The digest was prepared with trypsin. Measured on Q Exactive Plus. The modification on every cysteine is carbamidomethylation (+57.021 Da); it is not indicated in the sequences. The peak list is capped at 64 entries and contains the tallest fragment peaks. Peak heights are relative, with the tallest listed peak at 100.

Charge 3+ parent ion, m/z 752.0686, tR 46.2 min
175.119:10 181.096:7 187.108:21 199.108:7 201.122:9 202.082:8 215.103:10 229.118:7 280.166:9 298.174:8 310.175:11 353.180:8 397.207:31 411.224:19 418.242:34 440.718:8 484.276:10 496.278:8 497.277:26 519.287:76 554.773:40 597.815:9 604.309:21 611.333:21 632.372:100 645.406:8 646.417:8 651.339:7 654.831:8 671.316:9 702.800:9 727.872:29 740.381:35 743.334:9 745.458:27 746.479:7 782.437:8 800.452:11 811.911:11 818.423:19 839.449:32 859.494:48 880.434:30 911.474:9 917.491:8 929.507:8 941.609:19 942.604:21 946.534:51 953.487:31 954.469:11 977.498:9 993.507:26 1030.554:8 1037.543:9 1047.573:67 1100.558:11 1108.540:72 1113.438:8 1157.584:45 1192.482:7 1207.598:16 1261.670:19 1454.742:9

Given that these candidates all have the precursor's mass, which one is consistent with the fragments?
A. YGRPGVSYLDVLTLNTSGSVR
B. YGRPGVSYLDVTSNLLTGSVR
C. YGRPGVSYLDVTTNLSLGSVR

B; YGRPGVSYLDVTSNLLTGSVR.

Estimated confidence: almost certain
Assignments: 175.119 y1; 418.242 y4; 519.287 y5; 632.372 y6; 745.458 y7; 859.494 y8; 946.534 y9; 1047.573 y10; 1261.670 y12; 880.434 b8; 440.718 b8++; 993.507 b9; 1108.540 b10; 554.773 b10++; 1207.598 b11; 604.309 b11++; 654.831 b12++; 811.911 b15++; 929.507 y9-NH3; 1030.554 y10-NH3; 1037.543 y20-NH3++; 187.108 internal VS; 201.122 internal VT; 202.082 internal SN; 215.103 internal DV; 229.118 internal LD